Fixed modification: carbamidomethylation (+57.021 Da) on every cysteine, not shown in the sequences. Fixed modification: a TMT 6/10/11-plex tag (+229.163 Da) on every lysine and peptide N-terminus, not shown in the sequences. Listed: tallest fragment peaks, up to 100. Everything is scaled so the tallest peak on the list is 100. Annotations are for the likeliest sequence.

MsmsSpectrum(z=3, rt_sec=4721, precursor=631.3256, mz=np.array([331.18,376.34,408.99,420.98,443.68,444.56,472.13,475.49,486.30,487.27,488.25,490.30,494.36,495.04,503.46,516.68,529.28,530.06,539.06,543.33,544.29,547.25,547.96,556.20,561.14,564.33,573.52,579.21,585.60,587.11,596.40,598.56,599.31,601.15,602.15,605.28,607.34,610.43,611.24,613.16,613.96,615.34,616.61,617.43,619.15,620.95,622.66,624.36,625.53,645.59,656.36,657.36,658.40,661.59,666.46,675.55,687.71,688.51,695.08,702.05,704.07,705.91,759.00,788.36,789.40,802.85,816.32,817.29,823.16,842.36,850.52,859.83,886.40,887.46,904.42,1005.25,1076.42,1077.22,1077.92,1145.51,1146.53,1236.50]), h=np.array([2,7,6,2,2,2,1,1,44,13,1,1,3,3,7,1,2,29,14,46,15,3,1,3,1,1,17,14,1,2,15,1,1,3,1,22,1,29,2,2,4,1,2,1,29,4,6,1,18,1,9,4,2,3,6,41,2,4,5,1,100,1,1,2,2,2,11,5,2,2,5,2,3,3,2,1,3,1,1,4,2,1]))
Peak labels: 486.30 y4+; 543.33 y5+ +G; 656.36 y6+ +I; 816.32 y7+ +C; 408.99 y7++; 887.46 y8+ +A; 601.15 b3+ +EIE; 688.51 b4+ +S; 503.46 b7++ +TDT; 1076.42 b8+ +A; 539.06 b8++; 619.15 b9++ +C; 675.55 b10++ +I; 704.07 b11++ +G; 886.40 b6-H2O+; 494.36 b7-H2O++; 530.06 b8-H2O++; 666.46 b10-H2O++; 850.52 b14-H2O++; 625.53 prec-H2O+++; 487.27 y4+ isotope; 544.29 y5+ isotope; 602.15 b3+ isotope; 657.36 y6+ isotope; 817.29 y7+ isotope
Peptide call: EIESTDTACIGPTLR (confidence 0.99)
Elemental formula: C76[13C]4H135N20[15N]O29S
Precursor error: -0.5 ppm
Source protein: Exocyst complex component 6B (Exoc6b, A6H5Z3)

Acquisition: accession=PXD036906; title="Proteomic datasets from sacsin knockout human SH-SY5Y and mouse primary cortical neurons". Organism of origin: Mus musculus. Digested with trypsin. Fragmentation: CID. Fragment masses are of low resolution, good to about 0.5 m/z.